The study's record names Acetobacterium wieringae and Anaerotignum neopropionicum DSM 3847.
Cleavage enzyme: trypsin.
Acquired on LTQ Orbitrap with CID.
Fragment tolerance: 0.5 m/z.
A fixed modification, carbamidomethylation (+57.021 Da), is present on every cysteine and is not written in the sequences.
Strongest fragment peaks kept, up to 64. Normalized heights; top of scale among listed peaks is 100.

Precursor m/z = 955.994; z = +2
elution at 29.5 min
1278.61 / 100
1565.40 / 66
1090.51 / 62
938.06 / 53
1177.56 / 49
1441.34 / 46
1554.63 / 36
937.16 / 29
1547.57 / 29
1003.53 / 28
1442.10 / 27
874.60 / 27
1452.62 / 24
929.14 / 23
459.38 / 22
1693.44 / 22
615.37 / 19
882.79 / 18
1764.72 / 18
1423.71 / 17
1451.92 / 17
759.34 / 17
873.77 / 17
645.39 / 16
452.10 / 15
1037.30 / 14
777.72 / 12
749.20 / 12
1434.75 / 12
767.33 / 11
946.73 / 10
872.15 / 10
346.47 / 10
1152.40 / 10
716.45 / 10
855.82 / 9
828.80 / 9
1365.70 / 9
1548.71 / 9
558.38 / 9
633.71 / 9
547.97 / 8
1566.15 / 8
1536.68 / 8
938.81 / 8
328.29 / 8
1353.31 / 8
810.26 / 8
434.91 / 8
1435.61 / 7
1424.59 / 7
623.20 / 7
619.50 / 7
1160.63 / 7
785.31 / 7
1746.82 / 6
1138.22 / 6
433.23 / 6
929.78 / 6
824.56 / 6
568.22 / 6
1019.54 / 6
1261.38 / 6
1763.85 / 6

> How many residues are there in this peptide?
The peptide has 18 residues.

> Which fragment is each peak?
459.38 y4, 558.38 y5, 645.39 y6, 759.34 y7, 874.60 y8, 1003.53 y9, 1090.51 y10, 1177.56 y11, 1278.61 y12, 1441.34 y13, 1554.63 y14, 777.72 y14(2+), 855.82 y16(2+), 1037.30 b10, 1152.40 b11, 1452.62 b14, 1764.72 b17, 328.29 y3-18, 1160.63 y11-17, 1261.38 y12-17, 1423.71 y13-18, 1536.68 y14-18, 452.10 b5-18, 615.37 b6-18, 716.45 b7-18, 1019.54 b10-18, 1434.75 b14-18, 1746.82 b17-18, 946.73 p-18(2+)

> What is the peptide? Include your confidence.
1. TVGVLYTSSEDNSVIQAK | high

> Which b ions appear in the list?
b10, b11, b14 and b17.

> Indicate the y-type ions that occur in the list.
y4, y5, y6, y7, y8, y9, y10, y11, y12, y13, y14 and y16.